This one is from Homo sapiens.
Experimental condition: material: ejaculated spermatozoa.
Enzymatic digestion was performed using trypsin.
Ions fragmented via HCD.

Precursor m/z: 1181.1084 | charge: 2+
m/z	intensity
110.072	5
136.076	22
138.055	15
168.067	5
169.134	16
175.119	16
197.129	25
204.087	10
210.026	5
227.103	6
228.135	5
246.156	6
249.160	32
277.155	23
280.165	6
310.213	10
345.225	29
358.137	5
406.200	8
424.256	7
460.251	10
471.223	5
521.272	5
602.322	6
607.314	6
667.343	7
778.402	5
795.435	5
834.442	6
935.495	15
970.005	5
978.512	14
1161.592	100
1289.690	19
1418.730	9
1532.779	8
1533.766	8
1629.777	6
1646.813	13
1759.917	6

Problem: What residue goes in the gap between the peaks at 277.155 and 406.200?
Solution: Observed difference: 129.045. Matching residue: glutamate (E). Residue mass: 129.043.

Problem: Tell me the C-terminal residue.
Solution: Arginine (R)

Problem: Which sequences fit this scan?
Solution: YLEPVLNNEKPETNLFDVAR (0.99)

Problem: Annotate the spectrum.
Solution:
* 136.076 = immonium Y
* 169.134 = PV-CO internal
* 175.119 = y1
* 197.129 = PV internal
* 227.103 = EP internal
* 228.135 = LN internal
* 246.156 = y2
* 249.160 = a2
* 277.155 = b2
* 310.213 = PVL internal
* 345.225 = y3
* 358.137 = NNE internal
* 406.200 = b3
* 424.256 = PVLN internal
* 460.251 = y4
* 471.223 = LNNE internal
* 602.322 = b5
* 607.314 = y5
* 667.343 = PVLNNE internal
* 834.442 = y7
* 935.495 = y8
* 970.005 = y17-NH3++
* 978.512 = y17++
* 1161.592 = y10
* 1289.690 = y11
* 1418.730 = y12
* 1532.779 = y13
* 1629.777 = y14-NH3
* 1646.813 = y14
* 1759.917 = y15

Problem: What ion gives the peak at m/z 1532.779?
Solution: m/z 1532.779 is y13: the last 13 residues (NEKPETNLFDVAR), charge 1+.